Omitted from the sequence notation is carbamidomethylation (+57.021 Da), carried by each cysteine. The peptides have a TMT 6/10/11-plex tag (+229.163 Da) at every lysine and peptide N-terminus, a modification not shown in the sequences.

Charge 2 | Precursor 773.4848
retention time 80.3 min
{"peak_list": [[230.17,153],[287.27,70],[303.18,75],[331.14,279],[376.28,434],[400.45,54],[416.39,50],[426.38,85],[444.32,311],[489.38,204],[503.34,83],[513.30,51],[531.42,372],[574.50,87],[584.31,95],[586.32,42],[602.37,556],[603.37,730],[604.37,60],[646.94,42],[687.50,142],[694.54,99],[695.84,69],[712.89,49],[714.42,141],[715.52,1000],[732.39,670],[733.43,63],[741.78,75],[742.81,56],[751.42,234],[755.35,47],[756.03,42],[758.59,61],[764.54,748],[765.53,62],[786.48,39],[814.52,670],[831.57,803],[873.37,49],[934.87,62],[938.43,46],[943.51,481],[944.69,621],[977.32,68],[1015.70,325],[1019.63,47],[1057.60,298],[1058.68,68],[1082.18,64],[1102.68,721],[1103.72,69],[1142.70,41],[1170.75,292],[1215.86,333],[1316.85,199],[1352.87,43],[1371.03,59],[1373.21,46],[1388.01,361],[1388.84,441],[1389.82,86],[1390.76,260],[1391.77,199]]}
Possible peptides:
  TLSALVENLK (99%)
Molecular formula: C64[13C]8H126N14[15N]2O20; Backbone bonds with an ion: 9 of 9; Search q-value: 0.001; Source protein: Transferrin receptor protein 1 (Tfrc, Q62351); Taxon: Mus musculus; Precursor neutral mass: 1544.955 Da; Peptide ends: one end was not made by the enzyme; Order taken from the database: none
Ions assigned: 715.52: b5, 831.57: y5, 764.54: prec-H2O 2+, 603.37: y3, 1102.68: y8, 732.39: y4, 814.52: b6, 944.69: y6, 602.37: b4, 943.51: b7, 376.28: y1, 531.42: b3, 1215.86: y9, 1015.70: y7, 444.32: b2, 1057.60: b8, 1170.75: b9, 331.14: b1, 489.38: y2, 687.50: a5, 714.42: y4-H2O, 584.31: b4-H2O, 574.50: a4, 426.38: b2-H2O, 503.34: a3, 303.18: a1, 1103.72: y8 isotope, 1058.68: b8 isotope, 733.43: y4 isotope, 604.37: y3 isotope, 513.30: b3-H2O, 586.32: y3-NH3, 1142.70: a9, 786.48: a6

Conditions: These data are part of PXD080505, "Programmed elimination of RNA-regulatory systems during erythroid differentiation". Species listed for the study: Homo sapiens and Mus musculus. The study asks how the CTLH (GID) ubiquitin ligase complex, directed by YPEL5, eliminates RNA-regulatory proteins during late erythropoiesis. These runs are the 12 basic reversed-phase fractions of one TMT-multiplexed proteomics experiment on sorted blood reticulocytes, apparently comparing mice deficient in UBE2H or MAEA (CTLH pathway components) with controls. Recorded for this sample: material: sorted blood reticulocytes; method: TMT multiplexed, SPS-MS3 with FAIMS; fraction: BPRP fraction 06. Protein cleavage by trypsin. Spectra were acquired by CID fragmentation. MS2 resolution: low (0.5 m/z tolerance).